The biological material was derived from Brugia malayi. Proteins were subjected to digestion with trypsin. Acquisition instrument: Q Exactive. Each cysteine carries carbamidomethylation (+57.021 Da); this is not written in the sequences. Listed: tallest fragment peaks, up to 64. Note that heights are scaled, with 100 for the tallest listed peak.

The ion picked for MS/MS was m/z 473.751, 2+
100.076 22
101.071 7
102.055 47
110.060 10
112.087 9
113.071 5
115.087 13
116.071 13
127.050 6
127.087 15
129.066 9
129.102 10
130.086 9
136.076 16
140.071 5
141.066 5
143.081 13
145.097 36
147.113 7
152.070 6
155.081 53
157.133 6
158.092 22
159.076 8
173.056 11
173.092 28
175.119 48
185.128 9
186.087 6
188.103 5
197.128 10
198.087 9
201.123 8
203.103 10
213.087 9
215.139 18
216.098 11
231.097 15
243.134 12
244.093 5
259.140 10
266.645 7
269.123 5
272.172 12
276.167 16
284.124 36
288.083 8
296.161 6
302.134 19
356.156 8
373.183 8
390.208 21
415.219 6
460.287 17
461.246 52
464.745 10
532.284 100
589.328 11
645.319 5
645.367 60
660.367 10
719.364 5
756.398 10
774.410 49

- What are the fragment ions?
  175.119 -> y1 +R; 276.167 -> y2 +T; 390.208 -> y3 +N; 461.246 -> y4 +A; 532.284 -> y5 +A; 266.645 -> y5++; 645.367 -> y6 +L; 774.410 -> y7 +E; 173.092 -> b2 +AT; 302.134 -> b3 +E; 415.219 -> b4 +L; 158.092 -> y1-NH3; 259.140 -> y2-NH3; 373.183 -> y3-NH3; 756.398 -> y7-H2O; 155.081 -> b2-H2O; 284.124 -> b3-H2O; 145.097 -> a2; 464.745 -> precursor-H2O++; 115.087 -> int(AA-CO); 143.081 -> int(AA); 157.133 -> int(LA-CO); 185.128 -> int(LA); 186.087 -> int(AN); 188.103 -> int(NT-CO); 198.087 -> int(NT-H2O); 203.103 -> int(TE-CO); 213.087 -> int(TE-H2O); 215.139 -> int(EL-CO); 216.098 -> int(NT); 231.097 -> int(TE); 243.134 -> int(EL); 102.055 -> E immonium; 112.087 -> R-NH3 immonium

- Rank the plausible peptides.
  ATELAANTR (99%)